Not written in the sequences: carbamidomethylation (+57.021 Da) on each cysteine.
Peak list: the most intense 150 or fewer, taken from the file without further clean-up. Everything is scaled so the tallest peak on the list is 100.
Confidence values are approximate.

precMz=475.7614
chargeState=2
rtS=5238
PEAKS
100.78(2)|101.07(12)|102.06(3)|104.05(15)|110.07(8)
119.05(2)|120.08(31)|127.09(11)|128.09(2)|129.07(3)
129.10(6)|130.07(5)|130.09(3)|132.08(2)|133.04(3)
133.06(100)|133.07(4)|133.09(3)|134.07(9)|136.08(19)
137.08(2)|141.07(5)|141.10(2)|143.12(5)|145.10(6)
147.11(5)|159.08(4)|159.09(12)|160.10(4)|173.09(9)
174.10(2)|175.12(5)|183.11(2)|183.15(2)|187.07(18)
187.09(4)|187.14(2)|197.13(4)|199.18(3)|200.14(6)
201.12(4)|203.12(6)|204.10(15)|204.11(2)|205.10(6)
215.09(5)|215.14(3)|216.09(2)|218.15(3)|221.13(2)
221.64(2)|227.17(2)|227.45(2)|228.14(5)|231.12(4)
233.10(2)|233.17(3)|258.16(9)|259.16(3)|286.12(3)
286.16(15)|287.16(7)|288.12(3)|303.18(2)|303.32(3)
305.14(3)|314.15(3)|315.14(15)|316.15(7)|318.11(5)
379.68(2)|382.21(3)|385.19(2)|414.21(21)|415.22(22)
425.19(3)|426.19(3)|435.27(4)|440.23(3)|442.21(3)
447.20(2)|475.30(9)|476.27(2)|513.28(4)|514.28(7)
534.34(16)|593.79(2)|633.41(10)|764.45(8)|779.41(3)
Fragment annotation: [(175.12, "y1"), (435.27, "y3"), (534.34, "y4"), (633.41, "y5"), (764.45, "y6"), (187.07, "b2"), (318.11, "b3"), (159.08, "a2"), (102.06, "imm(E)"), (104.05, "imm(M)"), (120.08, "imm(F)")]
Assignment: GEMVVFLR, 0.99
Elemental formula: C43H71N11O11S
Monoisotopic mass: 949.5055 Da
Share of listed intensity explained: 19%
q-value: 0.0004
Observed mass: 949.508 Da

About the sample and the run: Proteolysis: trypsin. Fragmentation mode: HCD.